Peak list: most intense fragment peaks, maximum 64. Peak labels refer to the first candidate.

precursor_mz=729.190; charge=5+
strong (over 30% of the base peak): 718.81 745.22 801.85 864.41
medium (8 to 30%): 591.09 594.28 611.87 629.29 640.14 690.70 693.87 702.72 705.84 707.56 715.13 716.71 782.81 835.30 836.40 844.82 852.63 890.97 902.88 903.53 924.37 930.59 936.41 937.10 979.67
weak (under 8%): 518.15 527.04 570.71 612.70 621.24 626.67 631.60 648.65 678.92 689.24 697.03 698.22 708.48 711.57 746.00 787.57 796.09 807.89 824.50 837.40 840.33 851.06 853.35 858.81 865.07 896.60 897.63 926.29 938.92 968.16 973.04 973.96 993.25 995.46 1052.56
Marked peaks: y_12^2 (629.29), y_19^3 (690.70), y_20^3 (745.22), y_22^3 (801.85), y_23^3 (835.30), y_24^3 (864.41), b_5 (594.28), b_6 (707.56), b_9 (1052.56), b_13^2 (705.84), b_15^2 (844.82), b_17^2 (937.10), b_6 13C (708.48)
First choice: IHTELIETDSTGLYDALREQVSRFSGGPVIIPK
Confidence: firm
Mods: none; Theoretical neutral mass: 3640.9101 Da; Protein match: Lactate utilization protein C (lutC, O32259); Species: Bacillus subtilis

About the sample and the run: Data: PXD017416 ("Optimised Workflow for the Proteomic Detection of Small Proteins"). The sample under study is from Bacillus subtilis subsp. subtilis str. 168. Conditions of this sample: strain: 168 trp+; material: cells (intracellular proteins); extract: Lys-C digest; method: LTQ Orbitrap Elite, CID. For these spectra the fragmentation method was CID. Fragment m/z values are accurate only to about 0.5.